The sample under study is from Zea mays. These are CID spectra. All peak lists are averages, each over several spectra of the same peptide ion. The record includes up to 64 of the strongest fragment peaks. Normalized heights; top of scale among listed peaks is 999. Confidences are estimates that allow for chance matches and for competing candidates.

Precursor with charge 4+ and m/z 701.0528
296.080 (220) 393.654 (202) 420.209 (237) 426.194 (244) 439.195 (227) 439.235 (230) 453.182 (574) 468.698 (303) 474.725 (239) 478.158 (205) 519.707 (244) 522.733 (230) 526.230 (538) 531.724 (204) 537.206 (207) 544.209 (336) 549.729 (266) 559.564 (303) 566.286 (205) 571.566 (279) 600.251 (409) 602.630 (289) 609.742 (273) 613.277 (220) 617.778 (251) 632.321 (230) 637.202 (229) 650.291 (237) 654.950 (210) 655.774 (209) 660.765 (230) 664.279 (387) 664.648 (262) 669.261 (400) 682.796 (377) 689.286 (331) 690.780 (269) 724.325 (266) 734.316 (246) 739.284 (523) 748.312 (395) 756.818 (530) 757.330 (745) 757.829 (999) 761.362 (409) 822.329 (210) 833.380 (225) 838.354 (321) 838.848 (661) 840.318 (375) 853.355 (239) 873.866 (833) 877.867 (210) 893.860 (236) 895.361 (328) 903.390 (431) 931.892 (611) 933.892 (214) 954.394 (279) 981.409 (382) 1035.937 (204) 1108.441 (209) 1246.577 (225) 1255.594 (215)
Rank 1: DDQHATATTGGAYGQQGHTGSAYGQQGH, 90%
Molecular formula: C114H165N39O45 | Calculated mass: 2800.1822 Da | Intensity explained: 33% | Protein match: Dehydrin DHN1 (DHN1, P12950) | Protein positions: 111-138 | Organism: Zea mays | Order not fixed by the main ion series: D1-A7, T9-G11, G14-Q15, G17-A22, G24-H28
Peak annotations:
478.158 → b4-H2O
526.230 → y5
600.251 → y12++
664.279 → y13++
689.286 → y6
739.284 → b7
756.818 → y15++
757.330 → y15++ isotope
757.829 → y15++ 2nd isotope
822.329 → b8-H2O
838.354 → y16++
873.866 → y17++
893.860 → y18-NH3++
981.409 → y20++
1108.441 → b12-H2O